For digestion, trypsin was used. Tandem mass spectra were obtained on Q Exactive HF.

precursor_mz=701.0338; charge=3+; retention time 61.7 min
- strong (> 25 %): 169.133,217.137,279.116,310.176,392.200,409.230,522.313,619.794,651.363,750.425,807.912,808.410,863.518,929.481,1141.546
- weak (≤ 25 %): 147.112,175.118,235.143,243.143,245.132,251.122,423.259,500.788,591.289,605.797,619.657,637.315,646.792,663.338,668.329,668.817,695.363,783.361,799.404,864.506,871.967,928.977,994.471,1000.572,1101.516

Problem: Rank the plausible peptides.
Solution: LMNKEQVEEHIVELPHR
P(correct): 99%

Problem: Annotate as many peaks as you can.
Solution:
mz,ion
175.118,y1
409.230,y3
522.313,y4
651.363,y5
750.425,y6
863.518,y7
1000.572,y8
500.788,y8 2+
807.912,y13 2+
871.967,y14 2+
928.977,y15 2+
619.657,y15 3+
663.338,y16 3+
245.132,b2
1101.516,b9
619.794,b10 2+
392.200,y3-NH3
423.259,y7-H2O 2+
799.404,y13-NH3 2+
217.137,a2
695.363,prec-NH3 3+
243.143,int. NK
808.410,y13 2+ M+1
929.481,y15 2+ M+1